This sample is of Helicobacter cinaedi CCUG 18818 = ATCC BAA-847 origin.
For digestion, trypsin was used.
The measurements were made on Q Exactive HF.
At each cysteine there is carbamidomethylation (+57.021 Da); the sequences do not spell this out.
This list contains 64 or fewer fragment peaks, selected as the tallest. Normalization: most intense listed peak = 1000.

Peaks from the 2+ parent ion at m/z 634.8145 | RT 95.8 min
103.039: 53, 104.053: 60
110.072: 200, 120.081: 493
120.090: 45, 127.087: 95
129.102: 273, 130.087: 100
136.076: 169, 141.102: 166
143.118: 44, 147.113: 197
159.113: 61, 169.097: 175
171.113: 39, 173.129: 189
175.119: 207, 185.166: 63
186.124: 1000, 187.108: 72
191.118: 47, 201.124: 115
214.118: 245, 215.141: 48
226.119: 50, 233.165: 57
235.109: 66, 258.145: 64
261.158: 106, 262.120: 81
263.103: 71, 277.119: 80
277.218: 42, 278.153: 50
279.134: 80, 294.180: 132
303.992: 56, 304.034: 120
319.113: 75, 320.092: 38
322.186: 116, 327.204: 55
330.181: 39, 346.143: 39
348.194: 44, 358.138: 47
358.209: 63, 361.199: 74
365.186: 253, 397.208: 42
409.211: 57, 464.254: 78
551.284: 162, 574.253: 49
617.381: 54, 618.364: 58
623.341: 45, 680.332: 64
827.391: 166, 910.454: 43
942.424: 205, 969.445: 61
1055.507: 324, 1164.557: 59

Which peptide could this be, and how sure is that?
#1 NVLDFESVSMK, 99%

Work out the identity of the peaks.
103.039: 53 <unassigned>, 104.053: 60 <immonium M>
110.072: 200 <unassigned>, 120.081: 493 <immonium F>
120.090: 45 <unassigned>, 127.087: 95 <unassigned>
129.102: 273 <y1-H2O>, 130.087: 100 <y1-NH3>
136.076: 169 <unassigned>, 141.102: 166 <unassigned>
143.118: 44 <unassigned>, 147.113: 197 <y1>
159.113: 61 <int(SV-CO)>, 169.097: 175 <int(SV-H2O)>
171.113: 39 <unassigned>, 173.129: 189 <unassigned>
175.119: 207 <unassigned>, 185.166: 63 <unassigned>
186.124: 1000 <a2>, 187.108: 72 <int(SV)>
191.118: 47 <unassigned>, 201.124: 115 <unassigned>
214.118: 245 <b2>, 215.141: 48 <unassigned>
226.119: 50 <unassigned>, 233.165: 57 <unassigned>
235.109: 66 <int(DF-CO)>, 258.145: 64 <unassigned>
261.158: 106 <unassigned>, 262.120: 81 <unassigned>
263.103: 71 <int(DF)>, 277.119: 80 <int(FE)>
277.218: 42 <unassigned>, 278.153: 50 <y2>
279.134: 80 <unassigned>, 294.180: 132 <unassigned>
303.992: 56 <unassigned>, 304.034: 120 <unassigned>
319.113: 75 <unassigned>, 320.092: 38 <unassigned>
322.186: 116 <unassigned>, 327.204: 55 <b3>
330.181: 39 <unassigned>, 346.143: 39 <unassigned>
348.194: 44 <unassigned>, 358.138: 47 <unassigned>
358.209: 63 <unassigned>, 361.199: 74 <unassigned>
365.186: 253 <y3>, 397.208: 42 <unassigned>
409.211: 57 <unassigned>, 464.254: 78 <y4>
551.284: 162 <y5>, 574.253: 49 <unassigned>
617.381: 54 <unassigned>, 618.364: 58 <unassigned>
623.341: 45 <unassigned>, 680.332: 64 <y6>
827.391: 166 <y7>, 910.454: 43 <unassigned>
942.424: 205 <y8>, 969.445: 61 <unassigned>
1055.507: 324 <y9>, 1164.557: 59 <unassigned>